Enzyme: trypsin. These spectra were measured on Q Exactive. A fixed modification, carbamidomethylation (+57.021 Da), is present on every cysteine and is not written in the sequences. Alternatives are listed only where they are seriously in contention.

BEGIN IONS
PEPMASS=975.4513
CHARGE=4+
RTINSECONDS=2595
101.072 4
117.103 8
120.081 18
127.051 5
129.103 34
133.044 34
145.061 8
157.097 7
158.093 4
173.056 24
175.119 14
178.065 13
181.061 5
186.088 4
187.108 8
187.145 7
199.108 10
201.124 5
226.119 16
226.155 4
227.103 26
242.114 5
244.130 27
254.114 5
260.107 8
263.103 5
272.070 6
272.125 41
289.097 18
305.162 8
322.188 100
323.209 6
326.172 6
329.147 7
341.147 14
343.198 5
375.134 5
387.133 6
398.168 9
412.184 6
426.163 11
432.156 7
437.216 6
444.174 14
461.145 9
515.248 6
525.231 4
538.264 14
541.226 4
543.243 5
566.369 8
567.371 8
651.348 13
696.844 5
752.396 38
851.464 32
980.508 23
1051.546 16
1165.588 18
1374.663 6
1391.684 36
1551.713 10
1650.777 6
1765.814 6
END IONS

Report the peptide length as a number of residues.
35 residues long.

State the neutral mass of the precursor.
3897.776 Da, where the mass equals 4 times (m/z − 1.00728).

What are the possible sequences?
DGVGDVCQGDFDADKVVDKIDVCPENAEVTLTDFR
How sure: confident

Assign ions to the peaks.
175.119 is y(1)+, 322.188 is y(2)+, 437.216 is y(3)+, 538.264 is y(4)+, 651.348 is y(5)+, 752.396 is y(6)+, 851.464 is y(7)+, 980.508 is y(8)+, 1051.546 is y(9)+, 1165.588 is y(10)+, 1391.684 is y(12)+, 1551.713 is y(13)+, 1650.777 is y(14)+, 1765.814 is y(15)+, 173.056 is b(2)+, 272.125 is b(3)+, 329.147 is b(4)+, 444.174 is b(5)+, 543.243 is b(6)+, 158.093 is y(1)-NH3+, 305.162 is y(2)-NH3+, 1374.663 is y(12)-NH3+, 254.114 is b(3)-H2O+, 426.163 is b(5)-H2O+, 525.231 is b(6)-H2O+, 145.061 is a(2)+, 244.130 is a(3)+, 515.248 is a(6)+, 129.103 is internal GV-CO, 157.097 is internal GV, 186.088 is internal QG, 199.108 is internal PE-CO, 201.124 is internal VT, 227.103 is internal PE, 260.107 is internal VC, 263.103 is internal DF, 289.097 is internal CQ, 341.147 is internal PEN, 343.198 is internal DKV, 375.134 is internal DVC, 387.133 is internal CPE, 412.184 is internal PENA, 432.156 is internal GDVC, 461.145 is internal CQGD, 541.226 is internal PENAE, 101.072 is immonium Q, 120.081 is immonium F, 133.044 is immonium C(cam)

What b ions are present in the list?
b2, b3, b4, b5 and b6.

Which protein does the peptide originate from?
Cartilage oligomeric matrix protein (COMP, F6U3D3), residues 502 to 536.